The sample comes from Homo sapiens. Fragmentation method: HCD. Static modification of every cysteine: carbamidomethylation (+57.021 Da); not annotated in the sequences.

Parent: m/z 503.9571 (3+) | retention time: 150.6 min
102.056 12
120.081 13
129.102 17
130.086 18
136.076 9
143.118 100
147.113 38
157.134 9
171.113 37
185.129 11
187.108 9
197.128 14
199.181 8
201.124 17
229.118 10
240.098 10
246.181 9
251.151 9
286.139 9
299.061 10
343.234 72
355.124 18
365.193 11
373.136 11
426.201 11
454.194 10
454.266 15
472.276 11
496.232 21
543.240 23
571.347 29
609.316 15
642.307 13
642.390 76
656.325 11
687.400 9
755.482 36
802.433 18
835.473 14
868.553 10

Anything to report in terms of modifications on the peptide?
No modifications to list.

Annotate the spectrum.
[(102.056, "imm. E"), (129.102, "y1-H2O"), (130.086, "y1-NH3"), (143.118, "a2"), (147.113, "y1"), (157.134, "int(IA-CO)"), (171.113, "b2"), (185.129, "int(IA)"), (197.128, "int(PV)"), (201.124, "int(VE-CO)"), (229.118, "int(VE)"), (246.181, "y2"), (343.234, "y3"), (355.124, "int(EQD-H2O)"), (373.136, "int(EQD)"), (454.266, "y4-H2O"), (472.276, "y4"), (543.240, "b5"), (571.347, "y5"), (642.307, "b6"), (642.390, "y6"), (868.553, "y8")]

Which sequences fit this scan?
AVEQDVLIAVEPVK
Estimated confidence: near certain

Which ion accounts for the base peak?
m/z 143.118 represents a2, namely the first 2 residues (AV), charge 1+, minus CO.

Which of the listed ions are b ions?
b2, b5 and b6.

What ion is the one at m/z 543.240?
The identity of the m/z 543.240 peak is b5: the first 5 residues (AVEQD), charge 1+.